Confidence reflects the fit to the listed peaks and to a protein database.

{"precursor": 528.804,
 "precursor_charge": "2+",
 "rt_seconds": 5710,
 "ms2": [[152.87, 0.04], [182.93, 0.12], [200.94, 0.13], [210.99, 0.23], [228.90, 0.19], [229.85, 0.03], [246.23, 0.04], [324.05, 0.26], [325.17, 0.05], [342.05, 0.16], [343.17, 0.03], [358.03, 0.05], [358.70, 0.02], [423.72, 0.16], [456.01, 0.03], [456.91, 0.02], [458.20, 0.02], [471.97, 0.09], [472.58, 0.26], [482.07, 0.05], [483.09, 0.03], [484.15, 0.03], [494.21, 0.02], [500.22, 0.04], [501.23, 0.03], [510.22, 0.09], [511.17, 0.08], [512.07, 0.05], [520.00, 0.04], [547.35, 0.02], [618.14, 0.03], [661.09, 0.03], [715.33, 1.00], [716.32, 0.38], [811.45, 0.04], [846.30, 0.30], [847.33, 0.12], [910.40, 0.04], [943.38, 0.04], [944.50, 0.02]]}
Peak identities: y2 at 246.23; y5 at 547.35; y6 at 618.14; y7 at 715.33; y8 at 846.30; y8++ at 423.72; y9 at 943.38; y9++ at 472.58; b2 at 210.99; b3 at 342.05; b5 at 510.22; b8 at 811.45; b9 at 910.40; b3-H2O at 324.05; a2 at 182.93; y7 M+1 at 716.32; y8 M+1 at 847.33; y9 M+1 at 944.50
Best match: LPMPAMAVVK
Confidence: almost certain, 99%
Modifications: none; Calculated mass: 1055.5871 Da; Intensity explained: 75%; Bonds covered: 7 of 9; Organism: Escherichia coli; Order not shown by the fragments: M6-V8

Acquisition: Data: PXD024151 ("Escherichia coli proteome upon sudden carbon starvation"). Source organism: Escherichia coli. Proteolysis: trypsin. Run on LTQ Orbitrap Elite, fragmented with CID. Low-resolution MS/MS; allow 0.5 m/z on fragment masses.